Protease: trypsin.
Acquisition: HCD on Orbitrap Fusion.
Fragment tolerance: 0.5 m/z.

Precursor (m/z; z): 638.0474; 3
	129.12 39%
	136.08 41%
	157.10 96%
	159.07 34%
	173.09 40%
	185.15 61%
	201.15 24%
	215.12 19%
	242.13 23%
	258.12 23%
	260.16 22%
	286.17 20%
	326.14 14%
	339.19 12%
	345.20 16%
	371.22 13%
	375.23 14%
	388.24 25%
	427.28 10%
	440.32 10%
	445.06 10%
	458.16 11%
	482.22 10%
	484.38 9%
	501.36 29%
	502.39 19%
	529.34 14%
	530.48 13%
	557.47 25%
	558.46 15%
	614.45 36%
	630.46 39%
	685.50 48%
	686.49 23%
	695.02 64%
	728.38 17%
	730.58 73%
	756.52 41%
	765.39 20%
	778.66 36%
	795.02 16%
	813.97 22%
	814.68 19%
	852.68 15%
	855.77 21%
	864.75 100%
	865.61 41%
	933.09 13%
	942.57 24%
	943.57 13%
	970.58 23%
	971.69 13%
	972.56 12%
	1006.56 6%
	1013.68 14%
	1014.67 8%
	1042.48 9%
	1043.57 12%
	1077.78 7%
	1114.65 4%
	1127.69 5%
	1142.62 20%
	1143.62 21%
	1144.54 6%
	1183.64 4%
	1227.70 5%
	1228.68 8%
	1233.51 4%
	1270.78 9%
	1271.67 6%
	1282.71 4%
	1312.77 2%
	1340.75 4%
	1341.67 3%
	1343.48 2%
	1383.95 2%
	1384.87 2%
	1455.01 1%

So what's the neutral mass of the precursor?
Evaluating 3 × (m/z − 1.00728) gives 1911.120 Da.

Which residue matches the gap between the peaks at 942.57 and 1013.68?
Subtraction gives 71.11, which matches the residue mass of alanine (A) (71.04).

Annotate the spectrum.
y3 +LQK at 388.24 | y4 +I at 501.36 | y5 +I at 614.45 | y6 +A at 685.50 | y7 +A at 756.52 | y8 +W at 942.57 | y9 +A at 1013.68 | y10 +E at 1142.62 | y11 +K at 1270.78 | y12 +L at 1383.95 | y13 +A at 1455.01 | y13²⁺ at 728.38 | y14²⁺ +T at 778.66 | y15²⁺ +A at 813.97 | y16²⁺ +T at 864.75 | b2 +AI at 185.15 | b3 +T at 286.17 | b5 +AT at 458.16 | b6 +A at 529.34 | b10 at 970.58 | b12 +WA at 1227.70 | y1-H2O at 129.12 | y3-NH3 at 371.22 | y4-NH3 at 484.38 | b4-H2O at 339.19 | b5-H2O at 440.32 | a2 at 157.10 | y2-NH3 or a3 at 258.12 | W immonium at 159.07 | y6+i at 686.49 | y8+i at 943.57 | b10+i at 971.69 | y9+i at 1014.67 | y11+i at 1271.67

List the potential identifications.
{"AITATALKEAWAAIILQK": 0.98}

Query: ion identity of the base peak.
The peak at m/z 864.75 is assigned to y16²⁺, which represents the last 16 residues (TATALKEAWAAIILQK), charge 2+.

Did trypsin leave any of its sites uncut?
1, on the C-terminal side of K8.